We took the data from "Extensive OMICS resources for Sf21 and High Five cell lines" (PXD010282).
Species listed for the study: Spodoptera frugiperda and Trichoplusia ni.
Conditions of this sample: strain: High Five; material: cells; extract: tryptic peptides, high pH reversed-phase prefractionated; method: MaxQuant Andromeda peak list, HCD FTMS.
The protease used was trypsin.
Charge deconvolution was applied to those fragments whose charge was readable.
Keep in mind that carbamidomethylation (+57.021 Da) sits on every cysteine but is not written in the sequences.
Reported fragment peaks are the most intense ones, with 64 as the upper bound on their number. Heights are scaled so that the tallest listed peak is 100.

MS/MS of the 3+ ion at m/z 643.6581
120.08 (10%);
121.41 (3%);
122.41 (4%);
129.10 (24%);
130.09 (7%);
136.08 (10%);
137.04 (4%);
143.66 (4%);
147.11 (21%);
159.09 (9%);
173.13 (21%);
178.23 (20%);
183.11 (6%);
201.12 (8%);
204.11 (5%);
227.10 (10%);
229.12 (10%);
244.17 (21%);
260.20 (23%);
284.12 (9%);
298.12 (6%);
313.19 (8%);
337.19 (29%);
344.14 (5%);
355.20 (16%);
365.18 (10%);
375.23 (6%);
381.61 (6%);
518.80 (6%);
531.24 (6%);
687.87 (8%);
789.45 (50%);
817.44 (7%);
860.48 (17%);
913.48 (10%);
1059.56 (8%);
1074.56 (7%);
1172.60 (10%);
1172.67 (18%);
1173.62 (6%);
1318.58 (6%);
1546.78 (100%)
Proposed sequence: (pyro)-QATVGDSDPSKAPGFLDLK - secure
Formula: C85H133N21O30
Mass error: -0.1 ppm
Share of listed intensity explained: 62%
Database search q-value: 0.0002
Order not fixed by the main ion series: Q1-T3, G5-D6, S7-D8, P9-K11, P13-L16
Peaks accounted for: 120.08 imm(F), 129.10 y1-H2O+, 130.09 y1-NH3+, 147.11 y1+, 173.13 int(TV-CO), 183.11 int(TV-H2O), 201.12 int(TV), 229.12 int(LD), 260.20 y2+, 284.12 b3+, 313.19 int(PSK), 365.18 b4-H2O+, 375.23 y3+, 687.87 y13++, 789.45 y7+, 860.48 y8+, 1172.67 y11+, 1546.78 y15+